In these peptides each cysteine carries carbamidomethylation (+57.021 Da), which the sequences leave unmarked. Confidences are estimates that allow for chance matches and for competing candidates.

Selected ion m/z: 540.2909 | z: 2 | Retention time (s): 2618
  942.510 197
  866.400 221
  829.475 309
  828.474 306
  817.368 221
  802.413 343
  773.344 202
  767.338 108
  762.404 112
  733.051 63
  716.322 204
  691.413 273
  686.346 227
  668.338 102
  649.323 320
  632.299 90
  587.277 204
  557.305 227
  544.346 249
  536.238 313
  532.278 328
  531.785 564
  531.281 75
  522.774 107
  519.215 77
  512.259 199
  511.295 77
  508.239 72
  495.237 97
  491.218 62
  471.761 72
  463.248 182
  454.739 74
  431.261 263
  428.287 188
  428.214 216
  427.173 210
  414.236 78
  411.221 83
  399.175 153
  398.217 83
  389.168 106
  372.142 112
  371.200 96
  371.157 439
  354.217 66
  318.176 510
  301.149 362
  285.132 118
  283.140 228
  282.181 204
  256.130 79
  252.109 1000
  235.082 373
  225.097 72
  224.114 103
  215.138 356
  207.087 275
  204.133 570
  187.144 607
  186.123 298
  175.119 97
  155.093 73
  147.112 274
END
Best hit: HNHFLLNGK
Conf.: 99%
PTMs: none
Formula: C49H74N16O12
Matched intensity: 55%
From protein: Small ribosomal subunit protein uS4A (rpsD1, Q6MJ35)
Taxon: Bdellovibrio bacteriovorus
Precursor neutral mass: 1078.567 Da
Stretches of unproven order: none
Annotation: 147.112: y1, 186.123: y2-H2O, 204.133: y2, 224.114: a2, 235.082: b2-NH3, 252.109: b2, 285.132: int HF, 301.149: y3-NH3, 318.176: y3, 371.157: b3-H2O, 372.142: b3-NH3, 389.168: b3, 398.217: int HFL, 399.175: int NHF, 414.236: y4-NH3, 431.261: y4, 463.248: y8-NH3²⁺, 471.761: y8²⁺, 508.239: a4, 512.259: int NHFL, 519.215: b4-NH3, 531.281: precursor-H2O²⁺, 536.238: b4, 544.346: y5, 632.299: b5-NH3, 649.323: b5, 691.413: y6, 762.404: b6, 828.474: y7, 829.475: y7+i, 942.510: y8

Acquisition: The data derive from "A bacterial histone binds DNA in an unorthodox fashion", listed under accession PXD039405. Experimental condition: organism: Bdellovibrio bacteriovorus; material: cells; extract: whole cell extract; method: Q Exactive, HCD, 120 min gradient. Protease for the digest: trypsin. Tandem mass spectra were obtained by HCD.